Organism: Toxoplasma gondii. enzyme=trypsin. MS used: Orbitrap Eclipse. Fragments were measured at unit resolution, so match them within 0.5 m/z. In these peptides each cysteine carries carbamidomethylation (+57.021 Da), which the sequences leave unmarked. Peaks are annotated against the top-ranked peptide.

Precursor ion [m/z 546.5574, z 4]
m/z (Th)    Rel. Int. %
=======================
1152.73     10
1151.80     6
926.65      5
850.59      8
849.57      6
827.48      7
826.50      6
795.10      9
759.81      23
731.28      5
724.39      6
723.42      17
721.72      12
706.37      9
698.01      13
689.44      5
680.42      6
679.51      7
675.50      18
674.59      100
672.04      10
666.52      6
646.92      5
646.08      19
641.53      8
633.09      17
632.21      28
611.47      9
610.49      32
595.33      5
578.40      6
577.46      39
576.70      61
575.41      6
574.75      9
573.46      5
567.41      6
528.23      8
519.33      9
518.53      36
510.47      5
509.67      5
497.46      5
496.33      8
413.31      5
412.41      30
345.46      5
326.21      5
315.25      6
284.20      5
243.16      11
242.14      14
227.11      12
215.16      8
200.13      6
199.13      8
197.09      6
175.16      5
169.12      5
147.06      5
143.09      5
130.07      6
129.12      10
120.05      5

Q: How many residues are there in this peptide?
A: 21 residues long.

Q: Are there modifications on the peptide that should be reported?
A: No modifications to list.

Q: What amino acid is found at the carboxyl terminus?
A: R, that is, arginine.

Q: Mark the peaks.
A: 674.59 is y12++; 518.53 is b12++; 610.49 is y10++; 412.41 is y6++; 759.81 is y14++; 646.08 is y11++; 723.42 is b8; 672.04 is b15-H2O++; 129.12 is a2; 574.75 is b13++ or y9++; 795.10 is y15++; 706.37 is b8-NH3; 496.33 is b5; 724.39 is b8 13C; 666.52 is b7; 595.33 is b6; 175.16 is y1

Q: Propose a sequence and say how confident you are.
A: VGPNQVAGLGAAIPDLREHLR (99%)

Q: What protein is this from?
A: Uncharacterized protein (TGME49_220510, S8GH04), residues 199 to 219.

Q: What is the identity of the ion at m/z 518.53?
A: m/z 518.53 is labelled b12++, which refers to the first 12 residues (VGPNQVAGLGAA), charge 2+.

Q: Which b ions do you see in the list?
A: b5, b6, b7, b8 and b12.

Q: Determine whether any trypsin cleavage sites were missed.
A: 1 missed: after R17.